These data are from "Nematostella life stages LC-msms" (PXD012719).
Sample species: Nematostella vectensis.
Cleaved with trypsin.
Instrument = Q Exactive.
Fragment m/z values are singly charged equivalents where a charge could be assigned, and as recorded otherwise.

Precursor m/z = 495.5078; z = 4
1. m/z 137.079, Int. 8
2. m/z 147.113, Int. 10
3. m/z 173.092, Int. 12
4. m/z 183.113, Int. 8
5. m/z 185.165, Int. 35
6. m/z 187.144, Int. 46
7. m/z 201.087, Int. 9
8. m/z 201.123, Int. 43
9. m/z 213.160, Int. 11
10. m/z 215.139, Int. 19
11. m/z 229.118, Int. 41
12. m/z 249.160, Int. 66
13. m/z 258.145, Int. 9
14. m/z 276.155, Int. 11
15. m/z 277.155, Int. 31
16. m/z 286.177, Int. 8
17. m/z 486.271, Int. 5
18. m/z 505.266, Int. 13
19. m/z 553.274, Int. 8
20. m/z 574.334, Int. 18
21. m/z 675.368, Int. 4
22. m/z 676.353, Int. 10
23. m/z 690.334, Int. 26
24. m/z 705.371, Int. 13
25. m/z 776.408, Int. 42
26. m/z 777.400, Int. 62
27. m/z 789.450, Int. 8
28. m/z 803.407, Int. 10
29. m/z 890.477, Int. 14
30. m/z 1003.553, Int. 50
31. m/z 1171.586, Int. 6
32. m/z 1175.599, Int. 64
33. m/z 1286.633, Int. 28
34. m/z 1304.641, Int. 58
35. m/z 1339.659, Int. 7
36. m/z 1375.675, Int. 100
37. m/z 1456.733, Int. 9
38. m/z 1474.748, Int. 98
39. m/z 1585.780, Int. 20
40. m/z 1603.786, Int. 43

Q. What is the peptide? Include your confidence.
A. YLVEVAEGDSRKENIEK, probability 99%

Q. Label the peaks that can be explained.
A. 147.113: y1 | 173.092: int AE-28 | 185.165: int LV-28 | 201.087: int AE | 201.123: int VE-28 | 213.160: int LV | 229.118: int VE | 249.160: a2 | 258.145: y2-18 | 276.155: y2 | 277.155: b2 | 505.266: b4 | 675.368: b6 | 1003.553: y8 | 1175.599: y10 | 1286.633: y11-18 | 1304.641: y11 | 1375.675: y12 | 1456.733: y13-18 | 1474.748: y13 | 1585.780: y14-18 | 1603.786: y14

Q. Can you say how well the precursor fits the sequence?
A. Since the calculated m/z is 495.5075, the error works out to +0.7 ppm.